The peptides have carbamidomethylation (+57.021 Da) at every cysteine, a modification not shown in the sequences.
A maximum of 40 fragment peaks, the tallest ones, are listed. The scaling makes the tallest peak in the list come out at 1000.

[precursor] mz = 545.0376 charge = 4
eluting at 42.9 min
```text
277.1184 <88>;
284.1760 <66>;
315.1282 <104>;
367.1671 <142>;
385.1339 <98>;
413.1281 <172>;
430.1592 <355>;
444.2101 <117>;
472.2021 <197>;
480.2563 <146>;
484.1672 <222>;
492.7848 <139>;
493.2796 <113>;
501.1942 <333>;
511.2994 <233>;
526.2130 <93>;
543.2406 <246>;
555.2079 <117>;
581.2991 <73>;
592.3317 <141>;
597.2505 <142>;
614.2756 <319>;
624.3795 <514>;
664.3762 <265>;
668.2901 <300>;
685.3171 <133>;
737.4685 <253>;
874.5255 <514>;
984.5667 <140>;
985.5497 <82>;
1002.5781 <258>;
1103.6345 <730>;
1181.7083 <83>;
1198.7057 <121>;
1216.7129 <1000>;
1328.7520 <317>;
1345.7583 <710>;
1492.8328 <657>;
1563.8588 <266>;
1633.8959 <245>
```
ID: IDNEAAAFELTQHLIGLGHK [0.99]
Formula: C97H153N27O30 | Mass error: -2.9 ppm | Bond coverage: 13 of 19 | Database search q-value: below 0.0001 | From protein: Transcriptional regulator xylR (xylR, A0A0H3CCI6) | Residues: 172-191 | Measured neutral mass: 2176.121 Da
Peak assignments: [(1216.7129, "y11"), (1103.6345, "y10"), (1345.7583, "y12"), (1492.8328, "y13"), (624.3795, "y6"), (874.5255, "y8"), (430.1592, "DNEA internal"), (614.2756, "b6"), (1328.7520, "y12-NH3"), (668.2901, "b7-NH3"), (1563.8588, "y14"), (664.3762, "y12-H2O++"), (1002.5781, "y9"), (737.4685, "y7"), (543.2406, "b5"), (511.2994, "y5"), (472.2021, "b4"), (480.2563, "LTQH internal"), (597.2505, "b6-NH3"), (685.3171, "b7"), (1198.7057, "y11-H2O"), (444.2101, "a4"), (493.2796, "y9-NH3++"), (315.1282, "NEA internal"), (526.2130, "b5-NH3"), (277.1184, "FE internal"), (985.5497, "y9-NH3"), (284.1760, "y2")]

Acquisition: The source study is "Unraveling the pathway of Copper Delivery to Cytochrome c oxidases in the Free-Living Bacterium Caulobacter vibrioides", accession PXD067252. Derived from Caulobacter vibrioides NA1000. Protease used: trypsin. The peptides were measured on timsTOF Pro.